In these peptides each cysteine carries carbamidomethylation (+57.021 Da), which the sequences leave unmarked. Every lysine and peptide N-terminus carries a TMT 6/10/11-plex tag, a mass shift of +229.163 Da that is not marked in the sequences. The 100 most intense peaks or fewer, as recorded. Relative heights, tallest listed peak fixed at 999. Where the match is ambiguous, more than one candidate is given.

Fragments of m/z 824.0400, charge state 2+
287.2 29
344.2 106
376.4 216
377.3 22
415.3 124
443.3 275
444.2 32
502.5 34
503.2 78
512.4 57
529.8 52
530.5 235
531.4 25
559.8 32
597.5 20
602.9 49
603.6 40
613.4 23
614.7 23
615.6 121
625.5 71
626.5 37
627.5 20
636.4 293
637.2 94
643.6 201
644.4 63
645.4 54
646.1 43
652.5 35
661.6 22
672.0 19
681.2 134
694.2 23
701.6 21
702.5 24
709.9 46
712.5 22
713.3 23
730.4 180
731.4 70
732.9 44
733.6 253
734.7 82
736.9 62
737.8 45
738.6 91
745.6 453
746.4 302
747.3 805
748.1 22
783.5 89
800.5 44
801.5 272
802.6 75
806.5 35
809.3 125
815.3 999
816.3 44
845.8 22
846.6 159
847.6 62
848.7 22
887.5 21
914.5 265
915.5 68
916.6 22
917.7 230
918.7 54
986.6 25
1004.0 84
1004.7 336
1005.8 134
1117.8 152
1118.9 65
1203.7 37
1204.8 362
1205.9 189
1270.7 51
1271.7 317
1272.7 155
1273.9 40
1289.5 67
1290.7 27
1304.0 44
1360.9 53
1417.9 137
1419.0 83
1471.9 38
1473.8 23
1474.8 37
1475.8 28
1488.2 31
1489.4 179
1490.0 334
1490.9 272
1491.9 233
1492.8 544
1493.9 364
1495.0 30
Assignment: GGVSLSALKK
Certainty: secure
Not ruled out: none found
Chemical formula: C66[13C]12H138N15[15N]3O19 | Mass error: -2.7 ppm | Share of listed intensity explained: 54% | Backbone bonds with an ion: 9 of 9 | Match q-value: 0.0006
Peak identities:
  815.3 parent-H2O 2+
  1204.8 y7
  1004.7 y5
  1271.7 b9
  636.4 b9 2+
  443.3 b3
  801.5 b7
  914.5 b8
  733.6 y2
  530.5 b4
  917.7 y4
  376.4 y1
  643.6 b5
  1205.9 y7 isotope
  730.4 b6
  846.6 y3
  1272.7 b9 isotope
  1117.8 y6
  1005.8 y5 isotope
  681.2 y9 2+
  415.3 a3
  344.2 b2
  783.5 b7-H2O
  734.7 y2 isotope
  802.6 b7 isotope
  625.5 b5-H2O
  731.4 b6 isotope
  915.5 b8 isotope
  1118.9 y6 isotope
  644.4 b5 isotope
  847.6 y3 isotope
  512.4 b4-H2O
  918.7 y4 isotope
  1360.9 y9
  626.5 b5-H2O isotope
  652.5 y8 2+
  444.2 b3 isotope
  287.2 b1
  531.4 b4 isotope
  986.6 y5-H2O
  377.3 y1 isotope
  712.5 b6-H2O

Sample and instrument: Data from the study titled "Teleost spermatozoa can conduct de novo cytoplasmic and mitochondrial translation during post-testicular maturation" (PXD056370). Material from Sparus aurata was analysed. The study asks whether gilthead seabream spermatozoa synthesise proteins during post-testicular maturation. Germ cells and spermatozoa at successive stages (testicular haploid germ cells, intratesticular, excurrent duct and ejaculated sperm) were compared by TMT quantitative proteomics, complemented by in vitro incubation, motility assays and polysome profiling. Digested with trypsin. Peptide fragmentation: CID. Fragment tolerance: 0.5 m/z.